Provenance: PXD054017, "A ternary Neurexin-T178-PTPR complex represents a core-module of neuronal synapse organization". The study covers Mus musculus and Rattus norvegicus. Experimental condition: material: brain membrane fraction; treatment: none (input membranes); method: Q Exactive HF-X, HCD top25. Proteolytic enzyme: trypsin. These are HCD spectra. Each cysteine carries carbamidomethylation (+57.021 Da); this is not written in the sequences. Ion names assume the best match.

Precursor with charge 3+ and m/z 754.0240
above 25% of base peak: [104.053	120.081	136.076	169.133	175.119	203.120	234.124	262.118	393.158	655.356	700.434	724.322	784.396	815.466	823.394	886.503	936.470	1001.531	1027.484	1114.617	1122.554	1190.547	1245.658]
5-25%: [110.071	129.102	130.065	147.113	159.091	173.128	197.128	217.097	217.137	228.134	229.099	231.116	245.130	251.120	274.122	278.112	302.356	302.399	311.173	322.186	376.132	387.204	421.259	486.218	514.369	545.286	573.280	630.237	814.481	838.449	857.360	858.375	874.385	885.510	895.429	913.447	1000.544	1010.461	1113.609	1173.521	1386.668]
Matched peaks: 175.119 (y1), 322.186 (y2), 421.259 (y3), 655.356 (y5), 784.396 (y6), 913.447 (y7), 1027.484 (y8), 1190.547 (y9), 1386.668 (y11), 231.116 (b2), 874.385 (b8), 895.429 (y7-H2O), 1010.461 (y8-NH3), 1173.521 (y9-NH3), 630.237 (b6-NH3), 857.360 (b8-NH3), 203.120 (a2), 311.173 (int NPV), 104.053 (imm(M)), 120.081 (imm(F)), 136.076 (imm(Y)), 858.375 (b8-NH3 iso1)
ID: MVMNNGLNPVYNEESFVFR (almost certain, 99%)
PTMs: none
Chemical formula: C100H150N26O30S2
Explained intensity: 35%
Bond coverage: 10 of 18
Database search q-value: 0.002
Neutral mass: 2259.050 Da
Further peaks fit a co-eluting peptide: NFMLDANGELLIR (2+, m/z 753.39): 262.118 (b2), 393.158 (b3), 514.369 (y4), 700.434 (y6), 814.481 (y7), 885.510 (y8), 1000.544 (y9)